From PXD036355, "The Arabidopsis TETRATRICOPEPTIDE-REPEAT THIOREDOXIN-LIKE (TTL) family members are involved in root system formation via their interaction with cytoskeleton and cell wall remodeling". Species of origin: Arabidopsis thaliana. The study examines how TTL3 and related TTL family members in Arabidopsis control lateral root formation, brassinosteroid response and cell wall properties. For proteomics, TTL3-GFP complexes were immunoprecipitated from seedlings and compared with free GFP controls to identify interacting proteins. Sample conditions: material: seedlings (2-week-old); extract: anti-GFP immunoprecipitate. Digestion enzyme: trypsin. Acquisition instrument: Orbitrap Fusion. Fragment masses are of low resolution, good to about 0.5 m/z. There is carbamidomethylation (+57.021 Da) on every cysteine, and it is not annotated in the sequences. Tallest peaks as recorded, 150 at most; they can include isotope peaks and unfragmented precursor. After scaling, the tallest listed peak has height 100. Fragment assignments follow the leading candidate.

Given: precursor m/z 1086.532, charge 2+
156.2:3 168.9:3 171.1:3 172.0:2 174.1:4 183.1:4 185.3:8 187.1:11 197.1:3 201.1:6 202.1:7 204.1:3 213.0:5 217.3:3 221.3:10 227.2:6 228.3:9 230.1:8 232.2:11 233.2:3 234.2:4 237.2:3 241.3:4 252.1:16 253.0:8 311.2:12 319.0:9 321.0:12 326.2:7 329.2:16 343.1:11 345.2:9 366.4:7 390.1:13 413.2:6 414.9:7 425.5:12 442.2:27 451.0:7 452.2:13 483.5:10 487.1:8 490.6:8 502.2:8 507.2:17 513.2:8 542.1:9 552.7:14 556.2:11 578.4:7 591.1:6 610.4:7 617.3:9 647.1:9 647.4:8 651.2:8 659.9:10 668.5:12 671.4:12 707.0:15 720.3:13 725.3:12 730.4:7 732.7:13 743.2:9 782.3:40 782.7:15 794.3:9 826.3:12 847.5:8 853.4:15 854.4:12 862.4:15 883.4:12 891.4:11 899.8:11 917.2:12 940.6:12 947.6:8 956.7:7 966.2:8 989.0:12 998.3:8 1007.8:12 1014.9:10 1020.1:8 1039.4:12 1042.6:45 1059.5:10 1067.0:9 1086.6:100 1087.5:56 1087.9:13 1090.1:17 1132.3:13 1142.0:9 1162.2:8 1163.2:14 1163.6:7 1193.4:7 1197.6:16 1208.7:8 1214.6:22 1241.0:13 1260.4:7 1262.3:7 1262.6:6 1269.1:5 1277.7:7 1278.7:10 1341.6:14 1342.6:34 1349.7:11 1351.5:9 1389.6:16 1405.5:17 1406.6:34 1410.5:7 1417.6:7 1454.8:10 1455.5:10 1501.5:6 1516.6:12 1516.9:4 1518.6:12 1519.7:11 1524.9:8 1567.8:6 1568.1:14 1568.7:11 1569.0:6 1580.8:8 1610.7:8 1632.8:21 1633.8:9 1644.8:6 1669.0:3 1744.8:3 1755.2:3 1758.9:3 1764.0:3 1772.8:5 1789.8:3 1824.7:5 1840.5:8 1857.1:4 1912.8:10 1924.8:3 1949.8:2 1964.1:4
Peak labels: y2 at 232.2; y5 at 507.2; y6 at 578.4; y7 at 725.3; y8 at 782.3; y9 at 853.4; y11 at 1163.2; y12 at 1277.7; y13 at 1405.5; y14 at 1518.6; b2 at 213.0; b4 at 442.2; y3-H2O at 345.2; a2 at 185.3; y14 M+1 at 1519.7
Candidate peptides:
  VLNDVLLQNM[+15.9949]YAGFAGSMGR	0.90
Explained intensity: 13%
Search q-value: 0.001
Observed mass: 2171.049 Da
Order not shown by the fragments: V1-L2, N3-D4, V5-L6, M10-Y11, G16-M18, G19-R20